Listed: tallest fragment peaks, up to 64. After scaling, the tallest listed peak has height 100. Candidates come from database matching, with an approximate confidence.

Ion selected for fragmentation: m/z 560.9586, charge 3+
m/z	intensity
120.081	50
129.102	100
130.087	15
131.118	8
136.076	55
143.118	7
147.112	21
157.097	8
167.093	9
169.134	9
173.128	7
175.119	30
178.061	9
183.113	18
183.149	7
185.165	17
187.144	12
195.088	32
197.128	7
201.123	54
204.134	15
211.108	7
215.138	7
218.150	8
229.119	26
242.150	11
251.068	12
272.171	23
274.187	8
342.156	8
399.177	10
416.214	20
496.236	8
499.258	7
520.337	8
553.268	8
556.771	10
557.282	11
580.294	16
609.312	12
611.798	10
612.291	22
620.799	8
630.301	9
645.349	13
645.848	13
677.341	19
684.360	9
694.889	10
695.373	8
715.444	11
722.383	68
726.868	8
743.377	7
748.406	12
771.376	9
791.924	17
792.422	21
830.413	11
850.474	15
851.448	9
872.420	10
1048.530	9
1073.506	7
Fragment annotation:
175.119,y1 +R
722.383,y6
850.474,y7 +K
499.258,y8(2+) +M[+15.9949]
556.771,y9(2+) +D
620.799,y10(2+) +Q
677.341,y11(2+) +L
726.868,y12(2+) +V
229.119,b2 +EV
684.360,b6
1048.530,y9-CH4SO
611.798,y10-H2O(2+)
612.291,y10-NH3(2+)
211.108,b2-H2O
201.123,a2
136.076,immonium Y
Proposed peptide: EVVLQDM[+15.9949]KPSSYIR
Reliability: 0.99
Modified residues: oxidation on M7 | Formula: C73H121N19O24S | Monoisotopic mass: 1679.8553 Da | Error: -0.8 ppm | Intensity explained: 34% | From protein: Uncharacterized protein (PMEA_00015792, A0AAU9X282) | Protein positions: 200-213

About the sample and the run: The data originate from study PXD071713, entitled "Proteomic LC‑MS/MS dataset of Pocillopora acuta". Species of origin: Pocillopora acuta. Recorded for this sample: material: whole larvae (pool of 10); time: stage 4 settler. The proteins had been digested by trypsin. Instrument: Q Exactive HF; fragmentation: HCD.